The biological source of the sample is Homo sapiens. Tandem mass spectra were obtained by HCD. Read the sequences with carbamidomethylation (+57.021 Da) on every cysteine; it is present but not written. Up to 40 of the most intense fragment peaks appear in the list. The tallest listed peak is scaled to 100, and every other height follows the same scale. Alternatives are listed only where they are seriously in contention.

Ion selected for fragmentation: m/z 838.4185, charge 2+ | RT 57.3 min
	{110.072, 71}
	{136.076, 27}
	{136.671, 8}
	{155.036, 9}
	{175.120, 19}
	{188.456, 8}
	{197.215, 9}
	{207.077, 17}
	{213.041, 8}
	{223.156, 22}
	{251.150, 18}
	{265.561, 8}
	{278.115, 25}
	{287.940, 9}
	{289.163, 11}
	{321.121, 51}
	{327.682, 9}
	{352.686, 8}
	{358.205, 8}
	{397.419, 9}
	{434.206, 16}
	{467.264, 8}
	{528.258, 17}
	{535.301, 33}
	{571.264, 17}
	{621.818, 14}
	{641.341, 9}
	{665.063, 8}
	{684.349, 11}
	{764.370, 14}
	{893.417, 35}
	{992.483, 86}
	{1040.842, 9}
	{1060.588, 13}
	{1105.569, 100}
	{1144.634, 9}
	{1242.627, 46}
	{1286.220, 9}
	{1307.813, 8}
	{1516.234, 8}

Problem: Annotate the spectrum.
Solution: y1 +R = 175.120, y3 +GG = 289.163, y5 +FV = 535.301, y7 +ND = 764.370, y8 +E = 893.417, y9 +V = 992.483, y10 +L = 1105.569, y11 +H = 1242.627, y11^2 = 621.818, b1 +[Carbamyl]-Y = 207.077, b2 +N = 321.121, b3 +L = 434.206, b4 +H = 571.264, b5 +L = 684.349, internal LH-CO = 223.156, internal LH = 251.150, H immonium = 110.072, Y immonium = 136.076

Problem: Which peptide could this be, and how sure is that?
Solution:
  [Carbamyl]-YNLHLVENDFVGGR	0.99